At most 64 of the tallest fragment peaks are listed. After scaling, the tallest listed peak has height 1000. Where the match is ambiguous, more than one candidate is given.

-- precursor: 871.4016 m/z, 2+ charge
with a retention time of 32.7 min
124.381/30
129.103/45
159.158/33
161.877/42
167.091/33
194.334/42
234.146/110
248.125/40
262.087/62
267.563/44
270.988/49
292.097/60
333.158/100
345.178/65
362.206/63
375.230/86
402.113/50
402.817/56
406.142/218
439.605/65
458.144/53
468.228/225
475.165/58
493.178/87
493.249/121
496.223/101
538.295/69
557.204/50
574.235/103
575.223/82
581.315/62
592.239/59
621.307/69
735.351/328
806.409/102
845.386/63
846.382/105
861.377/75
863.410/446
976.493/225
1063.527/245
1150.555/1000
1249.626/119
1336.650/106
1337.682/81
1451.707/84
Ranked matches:
1) SGM[Oxidation]NSVSSIQNQMQSK [99%]
Molecular formula: C67H116N22O28S2
Monoisotopic mass: 1740.7771 Da
Error: +6.6 ppm
Matched intensity: 71%
Backbone bonds with an ion: 12 of 15
Organism: Homo sapiens
Fragment ions: y1-H2O = 129.103, y2 = 234.146, int M[Oxidation]N = 262.087, b3 = 292.097, y3-NH3 = 345.178, y3 = 362.206, b4 = 406.142, b5-H2O = 475.165, b5 = 493.178, y4 = 493.249, b6-H2O = 574.235, b6-NH3 = 575.223, b6 = 592.239, y5 = 621.307, y6 = 735.351, y7-NH3 = 846.382, b9-H2O = 861.377, y7 = 863.410, y8 = 976.493, y9 = 1063.527, y10 = 1150.555, y11 = 1249.626, y12 = 1336.650

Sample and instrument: The material is from Homo sapiens. Spectra were acquired by HCD fragmentation.